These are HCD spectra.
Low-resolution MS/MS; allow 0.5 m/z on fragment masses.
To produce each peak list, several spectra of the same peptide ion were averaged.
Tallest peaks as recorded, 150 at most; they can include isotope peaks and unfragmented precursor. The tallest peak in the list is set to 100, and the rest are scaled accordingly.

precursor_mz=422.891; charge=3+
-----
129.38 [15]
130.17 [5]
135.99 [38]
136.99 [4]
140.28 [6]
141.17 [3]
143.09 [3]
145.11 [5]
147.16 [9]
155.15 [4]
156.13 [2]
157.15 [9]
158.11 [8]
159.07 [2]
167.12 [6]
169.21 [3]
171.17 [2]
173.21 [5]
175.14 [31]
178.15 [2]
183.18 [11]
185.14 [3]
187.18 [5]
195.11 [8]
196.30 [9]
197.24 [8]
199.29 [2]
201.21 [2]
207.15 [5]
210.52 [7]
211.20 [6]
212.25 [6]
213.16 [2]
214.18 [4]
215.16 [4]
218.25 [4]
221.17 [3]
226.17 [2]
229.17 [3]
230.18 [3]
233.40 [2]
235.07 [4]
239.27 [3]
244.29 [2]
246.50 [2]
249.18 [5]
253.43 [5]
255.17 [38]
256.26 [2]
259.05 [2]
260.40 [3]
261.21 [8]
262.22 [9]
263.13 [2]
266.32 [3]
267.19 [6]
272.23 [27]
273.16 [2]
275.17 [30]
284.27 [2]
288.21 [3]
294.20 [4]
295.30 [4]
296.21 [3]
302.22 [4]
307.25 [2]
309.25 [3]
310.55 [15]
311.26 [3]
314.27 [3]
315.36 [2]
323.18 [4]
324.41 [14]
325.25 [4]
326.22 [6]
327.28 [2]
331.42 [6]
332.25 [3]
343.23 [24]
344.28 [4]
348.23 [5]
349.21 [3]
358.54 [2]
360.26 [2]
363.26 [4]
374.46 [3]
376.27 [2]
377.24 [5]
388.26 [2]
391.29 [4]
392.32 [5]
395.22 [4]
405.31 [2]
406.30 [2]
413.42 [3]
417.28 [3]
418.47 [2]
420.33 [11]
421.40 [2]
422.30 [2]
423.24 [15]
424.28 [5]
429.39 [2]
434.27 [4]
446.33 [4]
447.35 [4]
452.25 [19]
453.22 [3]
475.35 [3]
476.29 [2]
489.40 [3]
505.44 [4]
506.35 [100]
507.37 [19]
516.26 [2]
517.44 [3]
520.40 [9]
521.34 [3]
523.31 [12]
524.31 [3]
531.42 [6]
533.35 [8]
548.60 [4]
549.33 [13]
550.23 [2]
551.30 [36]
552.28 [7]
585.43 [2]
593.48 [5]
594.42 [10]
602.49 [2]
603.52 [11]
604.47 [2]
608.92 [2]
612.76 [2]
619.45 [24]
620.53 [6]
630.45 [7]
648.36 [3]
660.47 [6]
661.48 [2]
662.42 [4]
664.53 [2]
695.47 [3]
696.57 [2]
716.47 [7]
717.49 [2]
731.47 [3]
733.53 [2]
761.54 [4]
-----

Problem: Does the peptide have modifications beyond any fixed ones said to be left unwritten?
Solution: No, none to report.

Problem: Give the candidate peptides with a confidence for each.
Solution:
1. GAGHEVPLYAPR (prob. 0.99)

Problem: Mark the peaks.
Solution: immonium Y 135.99; y1-H2O 157.15; y1 175.14; y2-NH3 255.17; y2 272.23; b4 323.18; y3 343.23; b5 452.25; b5 M+1 453.22; y4 506.35; y4 M+1 507.37; b6-H2O 533.35; b6 551.30; b6 M+1 552.28; y5 619.45; y5 M+1 620.53; b7 648.36; y6 716.47; y6 M+1 717.49

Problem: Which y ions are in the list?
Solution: y1, y2, y3, y4, y5 and y6.

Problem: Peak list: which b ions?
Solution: b4, b5, b6 and b7.

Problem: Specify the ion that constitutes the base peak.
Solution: You are looking at y4 at m/z 506.35, which corresponds to the last 4 residues (YAPR), charge 1+.